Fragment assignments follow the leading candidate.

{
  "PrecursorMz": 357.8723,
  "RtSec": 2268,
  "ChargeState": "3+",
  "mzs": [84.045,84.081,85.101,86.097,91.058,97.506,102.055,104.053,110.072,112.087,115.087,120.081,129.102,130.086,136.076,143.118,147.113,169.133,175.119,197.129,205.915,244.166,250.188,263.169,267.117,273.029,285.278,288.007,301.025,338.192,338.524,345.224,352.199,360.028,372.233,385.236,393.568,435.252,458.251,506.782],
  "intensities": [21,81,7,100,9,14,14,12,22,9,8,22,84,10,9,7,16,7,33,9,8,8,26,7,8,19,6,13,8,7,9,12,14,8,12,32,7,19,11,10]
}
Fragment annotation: y1 (175.119), y3 (345.224), y6(2+) (372.233), y8(2+) (458.251), precursor-17(3+) (352.199), Imm-E-18 (84.045), Imm-L/I (86.097), Imm-E (102.055), Imm-R-17 (112.087)
Proposed sequence: RGDRELGIR, 0.95
Theoretical neutral mass: 1070.5945 Da | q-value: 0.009 | Species: Homo sapiens | Precursor neutral mass: 1070.595 Da | Residues whose order the peaks leave open: G2-D3, R4-L6, G7-I8

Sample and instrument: Species listed for the study: Homo sapiens and Mus musculus. The digestion used trypsin. Run on Q Exactive.